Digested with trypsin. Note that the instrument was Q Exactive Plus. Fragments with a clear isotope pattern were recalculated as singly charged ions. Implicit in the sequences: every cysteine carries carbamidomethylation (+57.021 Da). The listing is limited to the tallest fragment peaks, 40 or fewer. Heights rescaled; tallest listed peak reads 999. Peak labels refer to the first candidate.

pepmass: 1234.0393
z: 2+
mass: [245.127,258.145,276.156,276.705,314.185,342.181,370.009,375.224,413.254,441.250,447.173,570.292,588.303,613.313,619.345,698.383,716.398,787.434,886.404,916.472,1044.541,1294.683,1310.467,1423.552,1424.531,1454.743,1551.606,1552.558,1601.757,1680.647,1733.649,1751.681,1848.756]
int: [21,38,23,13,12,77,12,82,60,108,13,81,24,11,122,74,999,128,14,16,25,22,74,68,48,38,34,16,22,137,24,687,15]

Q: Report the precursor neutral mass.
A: 2466.064 Da, obtained as 2 × (m/z − 1.00728).

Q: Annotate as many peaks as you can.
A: y2+ +EK (276.16), y3+ +V (375.22), y5+ +PF (619.35), y6+ +P (716.40), y7+ +A (787.43), y8+ +E (916.47), y9+ +Q (1044.54), y11+ +HI (1294.68), y13+ +FC (1601.76), b10+ (1310.47), b11+ +I (1423.55), b12+ +Q (1551.61), b13+ +E (1680.65), b14+ +A (1751.68), b15+ +P (1848.76), y2-H2O+ (258.15), y6-H2O+ (698.38), b14-H2O+ (1733.65), PF internal (245.13), PPF internal (342.18), PPFV internal (441.25), TSEE internal (447.17), PPFVE internal (570.29)

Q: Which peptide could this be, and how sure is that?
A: MTSEECQFCHIQEAPPFVEK [confident, 99%]

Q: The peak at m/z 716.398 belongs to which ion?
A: m/z 716.398 = y6+; the last 6 residues (PPFVEK), charge 1+.

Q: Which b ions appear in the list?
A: b10, b11, b12, b13, b14 and b15.

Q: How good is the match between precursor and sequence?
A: Error -0.5 ppm vs. calculated m/z 1234.0400.